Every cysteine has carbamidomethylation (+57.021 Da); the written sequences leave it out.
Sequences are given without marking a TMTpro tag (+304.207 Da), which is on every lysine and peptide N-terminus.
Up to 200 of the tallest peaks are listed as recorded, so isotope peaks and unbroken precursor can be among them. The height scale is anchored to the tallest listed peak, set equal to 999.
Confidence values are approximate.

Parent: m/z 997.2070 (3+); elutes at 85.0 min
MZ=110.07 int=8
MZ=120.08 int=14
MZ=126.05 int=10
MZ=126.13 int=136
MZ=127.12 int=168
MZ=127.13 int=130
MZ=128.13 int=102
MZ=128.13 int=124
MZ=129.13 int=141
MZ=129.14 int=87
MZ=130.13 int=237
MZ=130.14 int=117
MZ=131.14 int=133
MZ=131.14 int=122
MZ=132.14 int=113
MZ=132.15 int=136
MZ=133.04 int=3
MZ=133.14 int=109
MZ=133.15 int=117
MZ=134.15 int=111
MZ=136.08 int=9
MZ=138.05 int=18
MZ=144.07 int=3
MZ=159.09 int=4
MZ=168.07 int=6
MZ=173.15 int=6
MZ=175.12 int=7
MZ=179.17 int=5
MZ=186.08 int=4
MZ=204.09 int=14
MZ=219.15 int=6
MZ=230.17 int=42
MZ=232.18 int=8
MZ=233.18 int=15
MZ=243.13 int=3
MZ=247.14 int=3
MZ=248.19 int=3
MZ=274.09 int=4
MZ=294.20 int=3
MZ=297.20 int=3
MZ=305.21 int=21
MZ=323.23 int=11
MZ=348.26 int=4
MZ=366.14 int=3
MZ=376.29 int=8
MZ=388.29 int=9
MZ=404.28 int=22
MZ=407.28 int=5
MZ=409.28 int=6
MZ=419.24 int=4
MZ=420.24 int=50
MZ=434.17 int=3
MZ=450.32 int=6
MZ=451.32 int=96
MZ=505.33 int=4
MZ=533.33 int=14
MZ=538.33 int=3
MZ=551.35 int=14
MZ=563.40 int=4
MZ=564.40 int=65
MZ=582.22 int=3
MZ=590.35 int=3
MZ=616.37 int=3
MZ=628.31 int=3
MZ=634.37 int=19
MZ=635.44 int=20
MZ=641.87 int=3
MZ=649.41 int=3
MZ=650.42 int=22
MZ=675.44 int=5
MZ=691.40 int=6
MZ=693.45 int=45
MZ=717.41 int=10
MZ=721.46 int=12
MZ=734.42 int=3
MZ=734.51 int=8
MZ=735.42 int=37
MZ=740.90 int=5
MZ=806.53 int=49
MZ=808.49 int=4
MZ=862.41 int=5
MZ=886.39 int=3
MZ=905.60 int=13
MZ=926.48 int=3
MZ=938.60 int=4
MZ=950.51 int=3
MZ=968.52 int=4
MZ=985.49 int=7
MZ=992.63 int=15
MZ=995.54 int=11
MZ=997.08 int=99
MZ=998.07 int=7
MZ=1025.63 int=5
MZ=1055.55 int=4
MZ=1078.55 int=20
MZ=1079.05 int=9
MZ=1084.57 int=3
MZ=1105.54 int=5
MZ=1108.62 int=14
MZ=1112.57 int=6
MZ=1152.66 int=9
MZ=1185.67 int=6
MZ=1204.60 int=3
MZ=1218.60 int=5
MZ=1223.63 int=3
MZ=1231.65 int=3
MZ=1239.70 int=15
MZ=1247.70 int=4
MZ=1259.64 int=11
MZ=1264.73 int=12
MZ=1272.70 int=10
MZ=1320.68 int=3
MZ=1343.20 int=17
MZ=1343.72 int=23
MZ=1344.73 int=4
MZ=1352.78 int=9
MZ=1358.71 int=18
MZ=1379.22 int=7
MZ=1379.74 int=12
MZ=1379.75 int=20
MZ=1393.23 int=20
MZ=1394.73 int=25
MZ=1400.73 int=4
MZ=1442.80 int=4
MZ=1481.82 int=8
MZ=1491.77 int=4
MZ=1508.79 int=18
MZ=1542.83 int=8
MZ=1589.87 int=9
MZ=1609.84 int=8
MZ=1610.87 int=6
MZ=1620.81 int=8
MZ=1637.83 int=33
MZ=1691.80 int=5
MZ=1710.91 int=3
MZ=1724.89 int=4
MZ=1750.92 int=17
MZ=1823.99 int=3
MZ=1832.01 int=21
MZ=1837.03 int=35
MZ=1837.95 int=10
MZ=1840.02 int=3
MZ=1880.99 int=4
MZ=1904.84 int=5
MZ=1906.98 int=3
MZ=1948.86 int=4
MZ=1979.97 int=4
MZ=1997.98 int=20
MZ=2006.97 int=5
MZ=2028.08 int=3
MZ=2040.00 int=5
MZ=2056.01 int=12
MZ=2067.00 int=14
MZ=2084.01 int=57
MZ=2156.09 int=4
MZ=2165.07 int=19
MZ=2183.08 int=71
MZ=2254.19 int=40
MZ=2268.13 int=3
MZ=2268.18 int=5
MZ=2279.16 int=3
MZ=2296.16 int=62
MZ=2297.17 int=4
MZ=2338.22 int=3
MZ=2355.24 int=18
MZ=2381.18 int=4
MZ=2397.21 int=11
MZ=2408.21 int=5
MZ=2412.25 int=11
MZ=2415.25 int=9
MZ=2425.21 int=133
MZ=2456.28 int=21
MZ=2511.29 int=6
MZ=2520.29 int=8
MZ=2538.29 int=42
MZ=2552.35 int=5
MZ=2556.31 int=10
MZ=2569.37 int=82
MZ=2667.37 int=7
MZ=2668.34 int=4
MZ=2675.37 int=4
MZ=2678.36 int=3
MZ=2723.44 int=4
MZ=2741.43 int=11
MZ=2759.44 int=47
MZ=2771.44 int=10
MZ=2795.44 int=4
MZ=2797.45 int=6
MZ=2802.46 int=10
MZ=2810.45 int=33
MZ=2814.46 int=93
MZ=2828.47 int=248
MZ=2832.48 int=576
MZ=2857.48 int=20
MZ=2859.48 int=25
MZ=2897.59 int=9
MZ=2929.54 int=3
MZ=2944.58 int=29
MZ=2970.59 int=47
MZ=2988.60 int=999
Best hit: DLTTPYIRDEELSCSVLELK
Reliability: 99%
Competing matches: none close
Mass error: +0.6 ppm | Matched intensity: 43% | Cleavages seen: 18 of 19 | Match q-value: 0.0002 | Protein: Serine protease inhibitor A3K (Serpina3k, P05545) | Location: 244-263 | Organism: Rattus norvegicus | Neutral mass: 2988.599 Da | Order not shown by the fragments: P5-Y6
Peak assignments: 451.32 (y1); 564.40 (y2); 693.45 (y3); 806.53 (y4); 905.60 (y5); 992.63 (y6); 1152.66 (y7); 1239.70 (y8); 1352.78 (y9); 1481.82 (y10); 1610.87 (y11); 420.24 (b1); 533.33 (b2); 634.37 (b3); 735.42 (b4); 995.54 (b6); 1108.62 (b7); 1264.73 (b8); 1379.75 (b9); 1508.79 (b10); 1637.83 (b11); 1750.92 (b12); 1837.95 (b13); 1997.98 (b14); 675.44 (y3-18); 2338.22 (y17-18); 2552.35 (y19-18); 616.37 (b3-18); 717.41 (b4-18); 1247.70 (b8-17); 1491.77 (b10-17); 1620.81 (b11-17); 1979.97 (b14-18); 2067.00 (b15-18); 2279.16 (b17-18); 2408.21 (b18-18); 1204.60 (b18-18^2+); 505.33 (a2); 1609.84 (a11); 133.04 (immonium C(cam)); 136.08 (immonium Y); 305.21 (intact tag); 126.13 (reporter ion); 127.12 (reporter ion); 127.13 (reporter ion); 128.13 (reporter ion); 128.13 (reporter ion); 129.13 (reporter ion); 129.14 (reporter ion); 130.13 (reporter ion); 130.14 (reporter ion); 131.14 (reporter ion); 131.14 (reporter ion); 132.14 (reporter ion); 132.15 (reporter ion); 133.14 (reporter ion); 133.15 (reporter ion); 134.15 (reporter ion)

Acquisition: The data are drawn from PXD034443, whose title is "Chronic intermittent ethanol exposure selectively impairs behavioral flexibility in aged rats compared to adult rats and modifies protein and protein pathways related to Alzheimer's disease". Species: Rattus norvegicus. Conditions of this sample: material: hippocampus; time: young adult (8 weeks old at start); tmt mix: ethanol gavage and water gavage rats; fraction: 22. Protein digestion was performed with trypsin. The measurements were made on Q Exactive HF.